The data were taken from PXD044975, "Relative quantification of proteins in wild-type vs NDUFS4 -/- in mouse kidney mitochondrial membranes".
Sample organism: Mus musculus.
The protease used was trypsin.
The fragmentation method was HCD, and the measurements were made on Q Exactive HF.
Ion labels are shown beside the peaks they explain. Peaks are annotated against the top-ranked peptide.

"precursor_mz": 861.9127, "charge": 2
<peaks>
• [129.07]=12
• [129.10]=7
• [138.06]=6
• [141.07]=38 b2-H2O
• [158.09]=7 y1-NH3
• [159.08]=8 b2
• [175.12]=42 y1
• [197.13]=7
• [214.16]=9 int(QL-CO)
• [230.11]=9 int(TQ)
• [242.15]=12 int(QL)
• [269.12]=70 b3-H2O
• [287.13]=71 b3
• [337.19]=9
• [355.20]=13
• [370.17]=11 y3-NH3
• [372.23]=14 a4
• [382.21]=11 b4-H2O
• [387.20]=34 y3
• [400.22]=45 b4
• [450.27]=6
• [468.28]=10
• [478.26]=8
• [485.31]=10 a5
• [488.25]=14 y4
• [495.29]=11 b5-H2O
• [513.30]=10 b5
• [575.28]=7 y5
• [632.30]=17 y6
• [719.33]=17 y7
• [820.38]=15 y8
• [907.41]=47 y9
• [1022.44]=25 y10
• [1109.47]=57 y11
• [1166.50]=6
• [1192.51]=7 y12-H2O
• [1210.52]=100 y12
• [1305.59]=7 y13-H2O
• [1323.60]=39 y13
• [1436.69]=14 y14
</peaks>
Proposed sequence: GTQLLTSDSTSGSTPDR
ID confidence: 0.99
Also possible: -
PTMs: none; Calculated monoisotopic mass: 1721.8068 Da; Mass error: +2.4 ppm; Cleavages seen: 14 of 16; Source protein: Sushi domain-containing protein 2 (Susd2, Q9DBX3); Protein positions: 369-385; Protein's organism: Mus musculus; Observed mass: 1721.811 Da; Residues the ladder does not order: G1-T2, P15-D16